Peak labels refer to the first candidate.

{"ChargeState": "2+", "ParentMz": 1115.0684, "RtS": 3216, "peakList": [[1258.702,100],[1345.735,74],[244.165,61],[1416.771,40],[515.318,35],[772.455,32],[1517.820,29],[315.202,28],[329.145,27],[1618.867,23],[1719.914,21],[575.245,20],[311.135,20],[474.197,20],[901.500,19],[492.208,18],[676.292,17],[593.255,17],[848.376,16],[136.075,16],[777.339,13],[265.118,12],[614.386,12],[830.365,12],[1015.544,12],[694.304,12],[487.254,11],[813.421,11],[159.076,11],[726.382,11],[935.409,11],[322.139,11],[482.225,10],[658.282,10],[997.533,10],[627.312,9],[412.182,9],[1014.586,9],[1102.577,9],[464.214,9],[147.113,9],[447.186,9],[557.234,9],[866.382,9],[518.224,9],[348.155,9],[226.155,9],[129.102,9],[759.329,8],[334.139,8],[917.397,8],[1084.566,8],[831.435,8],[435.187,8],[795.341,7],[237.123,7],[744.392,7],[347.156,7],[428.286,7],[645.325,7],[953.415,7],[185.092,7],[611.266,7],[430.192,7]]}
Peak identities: 147.113 y1; 244.165 y2; 315.202 y3; 428.286 y4; 515.318 y5; 614.386 y6; 772.455 y8; 901.500 y9; 1014.586 y10; 1258.702 y12; 1345.735 y13; 1416.771 y14; 1517.820 y15; 1618.867 y16; 1719.914 y17; 159.076 b2; 347.156 b4; 611.266 b6; 129.102 y1-H2O; 226.155 y2-H2O; 329.145 b4-H2O; 492.208 b5-H2O; 593.255 b6-H2O; 694.304 b7-H2O; 866.382 b9-H2O; 953.415 b10-H2O; 185.092 internal SP; 237.123 internal TY-CO; 265.118 internal TY; 487.254 internal PFLE; 645.325 internal PFLEGT; 136.075 imm. Y
First choice: GTSTYTTTASPFLEGTVSLAPK (very high, 99%)
Formula: C99H157N23O35 | Theoretical neutral mass: 2228.1212 Da | Precursor error: +0.4 ppm | Cleavages seen: 17 of 21 | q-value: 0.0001 | From protein: Nascent polypeptide-associated complex subunit alpha, muscle-specific form (NACA, E9PAV3) | Organism: Homo sapiens | Observed mass: 2228.122 Da

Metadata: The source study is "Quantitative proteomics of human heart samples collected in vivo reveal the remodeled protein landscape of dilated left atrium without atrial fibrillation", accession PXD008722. Sample origin: Homo sapiens. Experimental condition: material: right atrium biopsy; clinical group: mitral valve regurgitation; fraction: 4. Peptides were generated by digestion with trypsin. Fragmentation: HCD; instrument: Q Exactive.